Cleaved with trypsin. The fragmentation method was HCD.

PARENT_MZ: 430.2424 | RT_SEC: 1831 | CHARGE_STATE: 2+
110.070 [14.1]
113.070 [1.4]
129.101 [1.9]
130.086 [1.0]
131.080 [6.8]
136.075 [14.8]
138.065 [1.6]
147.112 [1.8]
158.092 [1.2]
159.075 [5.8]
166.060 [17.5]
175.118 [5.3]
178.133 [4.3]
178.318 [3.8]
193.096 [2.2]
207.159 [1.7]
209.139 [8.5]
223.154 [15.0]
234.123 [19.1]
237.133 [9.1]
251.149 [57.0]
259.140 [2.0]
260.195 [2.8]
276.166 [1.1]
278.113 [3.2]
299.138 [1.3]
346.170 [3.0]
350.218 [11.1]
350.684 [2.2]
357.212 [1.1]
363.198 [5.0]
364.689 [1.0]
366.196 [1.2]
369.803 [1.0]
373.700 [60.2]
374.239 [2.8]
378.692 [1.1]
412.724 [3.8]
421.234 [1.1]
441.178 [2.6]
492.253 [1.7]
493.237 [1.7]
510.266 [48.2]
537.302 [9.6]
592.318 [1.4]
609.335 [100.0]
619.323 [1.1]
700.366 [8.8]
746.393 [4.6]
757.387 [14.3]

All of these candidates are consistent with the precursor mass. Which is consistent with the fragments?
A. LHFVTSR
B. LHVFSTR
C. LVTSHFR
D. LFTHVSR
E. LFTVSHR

Option B. b and y ions matched: 6 for A, 9 for B, 3 for C, 3 for D and 3 for E.

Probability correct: 0.99
Identified fragments:
H immonium: 110.070
y1-NH3: 158.092
y1: 175.118
internal-HV-CO: 209.139
a2: 223.154
internal-HV: 237.133
b2: 251.149
y2-NH3: 259.140
y2: 276.166
y3-NH3: 346.170
b3: 350.218
y3: 363.198
y6++: 373.700
precursor-H2O++: 421.234
y4-H2O: 492.253
y4-NH3: 493.237
y4: 510.266
y5: 609.335
y6: 746.393
Looks chimeric with: TGYYNLK (2+, m/z 429.72): y1 147.112, b2 159.075, y2 260.195, y3 374.239, y4 537.302, y5 700.366, y6 757.387